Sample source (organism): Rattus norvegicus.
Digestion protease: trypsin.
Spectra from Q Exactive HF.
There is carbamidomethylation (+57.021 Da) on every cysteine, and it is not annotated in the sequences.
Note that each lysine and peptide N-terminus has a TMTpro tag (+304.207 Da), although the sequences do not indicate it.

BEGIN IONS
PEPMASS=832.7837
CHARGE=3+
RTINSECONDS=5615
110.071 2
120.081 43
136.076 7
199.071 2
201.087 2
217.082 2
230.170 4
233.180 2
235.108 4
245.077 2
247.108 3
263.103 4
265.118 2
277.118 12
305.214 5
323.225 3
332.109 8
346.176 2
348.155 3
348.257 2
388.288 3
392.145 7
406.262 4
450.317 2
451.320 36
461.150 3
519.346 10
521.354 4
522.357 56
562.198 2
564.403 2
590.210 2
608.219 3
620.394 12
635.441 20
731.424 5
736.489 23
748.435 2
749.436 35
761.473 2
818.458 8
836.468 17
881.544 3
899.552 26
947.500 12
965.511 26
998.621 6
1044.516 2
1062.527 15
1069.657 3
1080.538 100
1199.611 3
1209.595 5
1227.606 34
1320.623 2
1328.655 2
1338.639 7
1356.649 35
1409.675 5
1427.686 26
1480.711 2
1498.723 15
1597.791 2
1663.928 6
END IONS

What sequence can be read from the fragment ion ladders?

Precursor: m/z 832.7837; charge: 3+; neutral mass: 2495.329 Da.

y series | from C-terminus | start H2O + H+ (19.018):
y1 451.320: +432.302 = K(+304.21)
y2 522.357: +71.037 = A
y3 635.441: +113.084 = L/I
y4 736.489: +101.048 = T
y5 899.552: +163.063 = Y
y6 998.621: +99.069 = V
y7 1069.657: +71.036 = A
Whole peptide (MH+) minus the last y ion: 1426.68 = residues not identified by this step

b ions: N-terminus first, starting mass one proton (1.007):
b1 406.262: +405.255 = T with the terminal +304.21
b2 519.346: +113.084 = L/I
b3 620.394: +101.048 = T
b4 749.436: +129.042 = E
b5 836.468: +87.032 = S
b6 965.511: +129.043 = E
b7 1080.538: +115.027 = D
b8 1227.606: +147.068 = F
b9 1356.649: +129.043 = E
b10 1427.686: +71.037 = A
b11 1498.723: +71.037 = A
b12 1597.791: +99.068 = V

The peptide that matches is TLTESEDFEAAVYTLAK, with a calculated mass of 2495.329 Da. Caveat: nothing in these steps tells L from I.

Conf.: firm, 99%
Marked peaks:
120.081 → imm(F)
136.076 → imm(Y)
199.071 → internal-ES-H2O
201.087 → internal-EA
217.082 → internal-ES
235.108 → internal-DF-CO
245.077 → internal-ED
247.108 → internal-YT-H2O
263.103 → internal-DF
265.118 → internal-YT
277.118 → internal-FE
305.214 → intact tag
332.109 → internal-SED
348.155 → internal-FEA
392.145 → internal-EDF
406.262 → b1
451.320 → y1
461.150 → internal-ESED
519.346 → b2
522.357 → y2
620.394 → b3
635.441 → y3
731.424 → b4-H2O
736.489 → y4
749.436 → b4
818.458 → b5-H2O
836.468 → b5
881.544 → y5-H2O
899.552 → y5
947.500 → b6-H2O
965.511 → b6
998.621 → y6
1062.527 → b7-H2O
1069.657 → y7
1080.538 → b7
1199.611 → a8
1209.595 → b8-H2O
1227.606 → b8
1328.655 → a9
1338.639 → b9-H2O
1356.649 → b9
1409.675 → b10-H2O
1427.686 → b10
1480.711 → b11-H2O
1498.723 → b11
1597.791 → b12